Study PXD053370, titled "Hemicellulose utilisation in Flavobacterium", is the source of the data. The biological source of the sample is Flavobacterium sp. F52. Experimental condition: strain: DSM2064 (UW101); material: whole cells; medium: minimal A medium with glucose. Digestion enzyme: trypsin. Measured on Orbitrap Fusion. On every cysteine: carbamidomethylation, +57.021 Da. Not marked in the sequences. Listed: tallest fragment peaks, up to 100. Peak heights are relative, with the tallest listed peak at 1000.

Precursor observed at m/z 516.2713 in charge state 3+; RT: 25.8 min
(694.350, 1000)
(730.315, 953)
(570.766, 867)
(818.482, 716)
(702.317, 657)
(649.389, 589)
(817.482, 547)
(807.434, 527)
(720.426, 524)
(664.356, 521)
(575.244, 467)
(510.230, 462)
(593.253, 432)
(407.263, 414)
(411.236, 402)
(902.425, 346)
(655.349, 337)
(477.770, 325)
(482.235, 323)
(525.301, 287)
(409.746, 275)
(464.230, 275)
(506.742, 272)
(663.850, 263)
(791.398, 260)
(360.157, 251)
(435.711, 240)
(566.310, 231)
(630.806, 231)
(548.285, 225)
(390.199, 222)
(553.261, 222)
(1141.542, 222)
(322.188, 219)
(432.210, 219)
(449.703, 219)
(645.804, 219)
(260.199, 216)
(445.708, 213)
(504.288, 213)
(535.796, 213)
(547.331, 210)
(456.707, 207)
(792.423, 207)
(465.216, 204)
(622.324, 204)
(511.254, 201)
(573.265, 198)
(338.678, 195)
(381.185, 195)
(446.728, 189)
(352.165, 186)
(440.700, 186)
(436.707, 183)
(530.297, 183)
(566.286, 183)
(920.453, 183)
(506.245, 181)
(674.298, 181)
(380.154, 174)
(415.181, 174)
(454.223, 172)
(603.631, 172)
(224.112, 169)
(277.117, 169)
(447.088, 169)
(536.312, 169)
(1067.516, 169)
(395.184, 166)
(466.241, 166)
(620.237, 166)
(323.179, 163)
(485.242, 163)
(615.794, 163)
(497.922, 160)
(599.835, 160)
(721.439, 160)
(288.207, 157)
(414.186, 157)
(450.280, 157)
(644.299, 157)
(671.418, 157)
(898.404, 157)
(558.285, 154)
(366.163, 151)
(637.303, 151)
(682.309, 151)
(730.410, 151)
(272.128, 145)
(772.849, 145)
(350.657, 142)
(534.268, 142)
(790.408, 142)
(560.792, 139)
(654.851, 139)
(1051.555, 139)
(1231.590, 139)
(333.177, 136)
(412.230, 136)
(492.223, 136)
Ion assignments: {"260.199": "y2", "381.185": "internal-KDH", "390.199": "internal-IEF", "407.263": "y3", "414.186": "b7^2", "440.700": "b8-H2O^2", "449.703": "b8^2", "477.770": "y8^2", "506.245": "b9^2", "510.230": "internal-EKDH", "536.312": "y4", "570.766": "b10^2", "575.244": "b5-H2O", "593.253": "b5", "644.299": "b11^2", "649.389": "y5", "654.851": "y11-H2O^2", "663.850": "y11^2", "702.317": "a6", "720.426": "y6", "730.315": "b6", "817.482": "y7", "898.404": "b8", "1051.555": "y9-H2O"}
Proposed peptide: GYEKDHPAIEFLK - good
Theoretical neutral mass: 1545.7827 Da
Precursor mass error: +6.0 ppm
Matched intensity: 34%
Backbone bonds with an ion: 8 of 12
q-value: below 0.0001
Measured neutral mass: 1545.792 Da
Residues whose order the peaks leave open: G1-Y2, E3-D5, L12-K13